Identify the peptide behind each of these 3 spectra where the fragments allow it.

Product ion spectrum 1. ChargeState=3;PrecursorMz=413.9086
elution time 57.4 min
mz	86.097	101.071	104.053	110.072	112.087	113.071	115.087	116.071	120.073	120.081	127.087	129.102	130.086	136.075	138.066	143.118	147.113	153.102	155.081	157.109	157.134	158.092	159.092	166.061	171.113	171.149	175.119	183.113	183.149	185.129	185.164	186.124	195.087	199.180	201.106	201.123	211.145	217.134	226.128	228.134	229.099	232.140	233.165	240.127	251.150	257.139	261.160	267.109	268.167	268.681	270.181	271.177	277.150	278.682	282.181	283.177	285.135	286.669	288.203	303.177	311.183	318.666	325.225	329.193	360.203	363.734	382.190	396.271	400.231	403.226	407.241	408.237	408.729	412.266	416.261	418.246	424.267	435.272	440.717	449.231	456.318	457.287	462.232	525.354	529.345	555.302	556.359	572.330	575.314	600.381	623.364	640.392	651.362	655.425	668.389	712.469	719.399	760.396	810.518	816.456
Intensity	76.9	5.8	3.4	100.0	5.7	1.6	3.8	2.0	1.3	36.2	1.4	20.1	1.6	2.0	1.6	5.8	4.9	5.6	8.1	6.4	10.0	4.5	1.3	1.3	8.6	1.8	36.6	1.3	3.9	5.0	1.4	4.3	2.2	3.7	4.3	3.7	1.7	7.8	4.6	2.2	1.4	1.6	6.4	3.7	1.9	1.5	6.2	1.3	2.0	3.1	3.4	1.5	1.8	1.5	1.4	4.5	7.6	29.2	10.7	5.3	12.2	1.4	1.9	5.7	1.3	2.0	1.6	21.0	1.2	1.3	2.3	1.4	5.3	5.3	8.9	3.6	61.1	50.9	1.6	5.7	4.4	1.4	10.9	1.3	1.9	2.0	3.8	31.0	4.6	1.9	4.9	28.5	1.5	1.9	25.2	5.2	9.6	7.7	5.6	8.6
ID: RPGLPFHFLR 99%
PTMs: none | Elemental formula: C60H90N18O11 | Monoisotopic mass: 1238.7036 Da
Fragment assignments: 175.119 y1+ +R; 288.203 y2+ +L; 435.272 y3+ +F; 572.330 y4+ +H; 286.669 y4++; 719.399 y5+ +F; 360.203 y5++; 816.456 y6+ +P; 408.729 y6++; 311.183 b3+ +RPG; 424.267 b4+ +L; 261.160 b5++ +P; 668.389 b6+ +F; 403.226 b7++ +H; 157.109 y1-H2O+; 158.092 y1-NH3+; 271.177 y2-NH3+; 418.246 y3-NH3+; 555.302 y4-NH3+; 407.241 b4-NH3+; 651.362 b6-NH3+; 396.271 a4+; 640.392 a6+; 408.237 precursor-NH3+++; 127.087 internal-PG-CO; 143.118 internal-GL-CO; 155.081 internal-PG; 171.113 internal-GL; 183.149 internal-LP-CO; 211.145 internal-LP; 257.139 internal-FH-CO; 268.167 internal-PGL; 285.135 internal-FH; 382.190 internal-PFH; 86.097 imm L/I; 110.072 imm H; 112.087 imm R-NH3; 120.081 imm F
Looks chimeric with: FPGKPLAIIAGR, 3+, precursor 413.92. Ions: 232.140 y2+; 303.177 y3+; 416.261 y4+; 529.345 y5+; 600.381 y6+; 810.518 y8+

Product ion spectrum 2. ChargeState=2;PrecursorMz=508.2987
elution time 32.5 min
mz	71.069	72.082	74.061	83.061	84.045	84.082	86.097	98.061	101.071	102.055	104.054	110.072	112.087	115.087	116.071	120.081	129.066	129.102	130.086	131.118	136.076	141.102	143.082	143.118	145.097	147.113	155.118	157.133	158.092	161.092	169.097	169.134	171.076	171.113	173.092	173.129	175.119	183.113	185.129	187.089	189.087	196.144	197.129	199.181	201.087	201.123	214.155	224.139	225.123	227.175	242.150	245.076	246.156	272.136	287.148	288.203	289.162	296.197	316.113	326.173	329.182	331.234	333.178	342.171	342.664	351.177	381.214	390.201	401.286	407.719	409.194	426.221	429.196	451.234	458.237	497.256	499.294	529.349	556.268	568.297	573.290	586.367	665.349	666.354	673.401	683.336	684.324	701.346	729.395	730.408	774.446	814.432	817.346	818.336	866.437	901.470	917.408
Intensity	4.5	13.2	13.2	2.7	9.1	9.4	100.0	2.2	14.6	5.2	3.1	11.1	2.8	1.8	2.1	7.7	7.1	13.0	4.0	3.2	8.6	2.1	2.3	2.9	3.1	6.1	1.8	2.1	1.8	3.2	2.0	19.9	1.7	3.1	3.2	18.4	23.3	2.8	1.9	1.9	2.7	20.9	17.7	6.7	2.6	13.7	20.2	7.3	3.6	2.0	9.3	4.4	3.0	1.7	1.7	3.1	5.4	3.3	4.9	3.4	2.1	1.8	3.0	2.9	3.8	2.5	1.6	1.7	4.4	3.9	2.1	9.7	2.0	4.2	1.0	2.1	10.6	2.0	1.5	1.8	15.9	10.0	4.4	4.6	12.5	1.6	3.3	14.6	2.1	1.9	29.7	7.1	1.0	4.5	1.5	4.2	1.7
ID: QITSGQLIR 50%; alternatively QLTSGQLIR 50%
The I/L forms fit the peaks equally well.
Fragment assignments, taking the likeliest candidate: 175.119 y1+ +R; 288.203 y2+ +I; 401.286 y3+ +L; 529.349 y4+ +Q; 586.367 y5+ +G; 673.401 y6+ +S; 774.446 y7+ +T; 242.150 b2+ +QI; 158.092 y1-NH3+; 224.139 b2-H2O+; 225.123 b2-NH3+; 326.173 b3-NH3+; 101.071 a1+; 214.155 a2+; 499.294 precursor-H2O++; 74.061 imm T; 84.045 imm Q-NH3; 86.097 imm L/I; 112.087 imm R-NH3

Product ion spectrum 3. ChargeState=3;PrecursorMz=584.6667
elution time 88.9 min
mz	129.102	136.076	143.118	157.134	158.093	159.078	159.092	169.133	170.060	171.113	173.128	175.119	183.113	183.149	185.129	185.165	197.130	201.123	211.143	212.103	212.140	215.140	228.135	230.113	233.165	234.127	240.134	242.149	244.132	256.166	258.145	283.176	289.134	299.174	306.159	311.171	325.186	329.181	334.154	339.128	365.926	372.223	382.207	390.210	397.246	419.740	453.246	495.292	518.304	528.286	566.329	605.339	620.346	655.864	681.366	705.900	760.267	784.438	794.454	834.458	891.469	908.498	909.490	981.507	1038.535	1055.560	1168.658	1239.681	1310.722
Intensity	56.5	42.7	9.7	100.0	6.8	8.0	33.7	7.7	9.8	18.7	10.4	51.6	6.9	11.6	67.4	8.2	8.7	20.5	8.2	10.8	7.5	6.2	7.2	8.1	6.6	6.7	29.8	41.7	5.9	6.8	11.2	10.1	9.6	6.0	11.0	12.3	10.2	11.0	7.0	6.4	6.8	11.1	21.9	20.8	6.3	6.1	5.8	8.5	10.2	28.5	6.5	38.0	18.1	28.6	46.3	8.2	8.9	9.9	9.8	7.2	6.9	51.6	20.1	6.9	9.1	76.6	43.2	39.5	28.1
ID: LAGTVAALFNLYKNTR 99%
PTMs: none | Elemental formula: C80H130N22O22 | Monoisotopic mass: 1750.9730 Da
Fragment assignments: 175.119 y1+ +R; 390.210 y3+ +NT; 518.304 y4+ +K; 681.366 y5+ +Y; 794.454 y6+ +L; 908.498 y7+ +N; 1055.560 y8+ +F; 528.286 y8++; 1168.658 y9+ +L; 1239.681 y10+ +A; 620.346 y10++; 1310.722 y11+ +A; 655.864 y11++; 784.438 y14++ +GTV; 185.129 b2+ +LA; 242.149 b3+ +G; 158.093 y1-NH3+; 891.469 y7-NH3+; 1038.535 y8-NH3+; 325.186 b4-H2O+; 495.292 b6-H2O+; 566.329 b7-H2O+; 157.134 a2+; 143.118 internal-VA-CO; 159.078 internal-GT; 171.113 internal-VA; 173.128 internal-TV-CO; 183.113 internal-TV-H2O; 201.123 internal-TV; 212.103 internal-AGT-H2O; 228.135 internal-NL; 230.113 internal-AGT; 240.134 internal-GTV-H2O; 256.166 internal-AAL; 258.145 internal-GTV; 329.181 internal-AGTV; 136.076 imm Y

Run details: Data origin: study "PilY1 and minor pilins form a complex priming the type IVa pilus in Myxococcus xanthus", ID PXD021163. Sample origin: Myxococcus xanthus DK 1622. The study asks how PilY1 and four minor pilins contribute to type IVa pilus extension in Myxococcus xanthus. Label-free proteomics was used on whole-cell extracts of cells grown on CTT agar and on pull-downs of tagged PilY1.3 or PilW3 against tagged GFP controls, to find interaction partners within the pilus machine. Digestion: trypsin. The instrument in this experiment was Q Exactive.